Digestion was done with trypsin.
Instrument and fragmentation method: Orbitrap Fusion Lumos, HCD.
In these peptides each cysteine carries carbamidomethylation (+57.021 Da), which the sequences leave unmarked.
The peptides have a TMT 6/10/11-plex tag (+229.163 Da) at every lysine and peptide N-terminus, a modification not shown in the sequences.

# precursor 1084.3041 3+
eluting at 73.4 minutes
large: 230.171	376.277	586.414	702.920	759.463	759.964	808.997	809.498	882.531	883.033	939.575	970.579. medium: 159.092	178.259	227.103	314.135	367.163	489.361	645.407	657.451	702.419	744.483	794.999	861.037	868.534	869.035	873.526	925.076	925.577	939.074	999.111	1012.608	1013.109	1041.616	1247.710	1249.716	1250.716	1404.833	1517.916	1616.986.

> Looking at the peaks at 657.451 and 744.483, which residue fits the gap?
The gap is 87.032, which matches serine (S), residue mass 87.032.

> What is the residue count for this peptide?
Residue count: 20.

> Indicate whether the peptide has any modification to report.
No.

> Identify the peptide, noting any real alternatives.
{"ESKKEDLVFIFWAPESAPLK": "very high"}

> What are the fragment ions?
{"702.920": "b6++", "586.414": "y3+", "883.033": "b9++ M+1", "809.498": "b8++ M+1", "970.579": "y7+", "882.531": "b9++", "808.997": "b8++", "376.277": "y1+", "230.171": "tag ion", "759.964": "b7++ M+1", "759.463": "b7++", "939.575": "b10++ M+1", "939.074": "b10++", "744.483": "y5+", "1013.109": "b11++ M+1", "657.451": "y4+", "1041.616": "y8+", "1404.833": "b6+", "1012.608": "b11++", "314.135": "PES internal", "873.526": "y6+", "227.103": "PE internal", "489.361": "y2+", "645.407": "b5++", "1517.916": "b7+", "1616.986": "b8+", "159.092": "imm W"}